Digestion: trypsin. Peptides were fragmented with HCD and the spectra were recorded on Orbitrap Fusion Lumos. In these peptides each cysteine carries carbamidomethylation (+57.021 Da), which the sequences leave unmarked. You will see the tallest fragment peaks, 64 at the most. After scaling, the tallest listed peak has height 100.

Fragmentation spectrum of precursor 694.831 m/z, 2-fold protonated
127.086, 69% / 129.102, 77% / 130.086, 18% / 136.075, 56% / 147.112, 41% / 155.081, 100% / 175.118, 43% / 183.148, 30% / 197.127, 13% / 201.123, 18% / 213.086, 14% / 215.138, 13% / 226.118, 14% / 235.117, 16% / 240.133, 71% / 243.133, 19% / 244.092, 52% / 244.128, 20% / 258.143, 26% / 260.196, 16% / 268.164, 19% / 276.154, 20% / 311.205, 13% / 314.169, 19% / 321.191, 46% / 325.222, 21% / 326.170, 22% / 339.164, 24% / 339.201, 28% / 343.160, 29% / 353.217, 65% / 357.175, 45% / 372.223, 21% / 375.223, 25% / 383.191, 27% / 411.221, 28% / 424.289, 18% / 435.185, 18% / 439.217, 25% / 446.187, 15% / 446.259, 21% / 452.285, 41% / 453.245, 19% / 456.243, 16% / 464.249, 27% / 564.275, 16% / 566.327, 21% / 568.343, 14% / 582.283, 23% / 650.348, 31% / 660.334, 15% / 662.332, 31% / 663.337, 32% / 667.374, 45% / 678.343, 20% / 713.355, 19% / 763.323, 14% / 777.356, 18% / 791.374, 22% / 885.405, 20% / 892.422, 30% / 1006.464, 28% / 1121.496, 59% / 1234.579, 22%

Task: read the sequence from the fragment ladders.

From precursor m/z 694.831 and charge 2+, the neutral mass comes to 1387.647 Da.

Here is the y series, read from the C-terminus and starting from water plus a proton (19.018):
y1 147.112: +128.094 = K
y2 276.154: +129.042 = E
y3 375.223: +99.069 = V
y4 446.259: +71.036 = A
y6 662.332: +216.073 = a gap consistent with D + T, or E + S
y7 791.374: +129.042 = E
y8 892.422: +101.048 = T
y9 1006.464: +114.042 = N
y10 1121.496: +115.032 = maybe D
y11 1234.579: +113.083 = L/I
Taking the last y ion from MH+ leaves 154.08 = a gap consistent with G + P

The b ions, taken from the N-terminus, build up from a proton (1.007):
b2 155.081: +154.074 = a gap consistent with G + P
b3 268.164: +113.083 = L/I
b4 383.191: +115.027 = maybe D

These singly charged ions give only part of the sequence: <gap 154.074>L<gap 115.027>NTE<gap 216.073>AVEK. Each L may be isoleucine.

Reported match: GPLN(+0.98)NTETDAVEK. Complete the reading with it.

154.074 Da is GP, whose residues add up to 154.074.
115.027 Da is N(+0.98), whose residues add up to 115.027.
216.073 Da is TD, whose residues add up to 216.075.
Calculated mass 1387.647 Da; observed 1387.647 Da.

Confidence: 0.99
Peaks accounted for: 127.086 a2, 129.102 y1-H2O, 130.086 y1-NH3, 147.112 y1, 155.081 b2, 258.143 y2-H2O, 268.164 b3, 276.154 y2, 326.170 PLN(+0.98) internal, 343.160 LN(+0.98)N internal, 375.223 y3, 383.191 b4, 446.187 NTET internal, 446.259 y4, 662.332 y6, 791.374 y7, 892.422 y8, 1006.464 y9, 1121.496 y10, 1234.579 y11